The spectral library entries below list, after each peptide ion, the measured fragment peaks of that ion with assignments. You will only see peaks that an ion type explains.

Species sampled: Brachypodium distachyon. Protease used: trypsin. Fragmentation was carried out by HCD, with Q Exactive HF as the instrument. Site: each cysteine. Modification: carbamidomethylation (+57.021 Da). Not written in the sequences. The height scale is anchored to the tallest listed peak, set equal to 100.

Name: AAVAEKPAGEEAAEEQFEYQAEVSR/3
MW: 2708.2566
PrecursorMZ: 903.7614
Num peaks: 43
115.09 16 a2
120.08 26 imm. F
129.07 9 int AG
136.08 17 imm. Y
143.08 29 b2
171.11 12 int AV
173.09 10 int AE-28
175.12 41 y1
201.09 34 int AE
240.10 13 int EQ-18
241.08 14 int EE-18
242.15 44 b3
258.11 16 int EQ
259.09 17 int EE
262.15 70 y2
272.12 12 int EAA
277.12 12 int FE
292.13 13 int YQ
300.16 9 int VAE
313.19 23 b4
330.13 9 int EEA
355.16 11 int PAGE
361.22 59 y3
442.23 31 b5
490.26 52 y4
527.27 19 b11^2+
561.30 72 y5
562.79 16 b12^2+
570.33 14 b6
689.36 63 y6
852.42 100 y7
924.48 10 b10
981.47 83 y8
1053.52 28 b11
1124.57 24 b12
1128.53 96 y9
1195.61 20 b13
1196.60 23 b13 isotope
1239.58 10 y10-17
1256.60 33 y10
1324.65 21 b14
1385.63 25 y11
1514.67 13 y12
Assignment confidence: 99%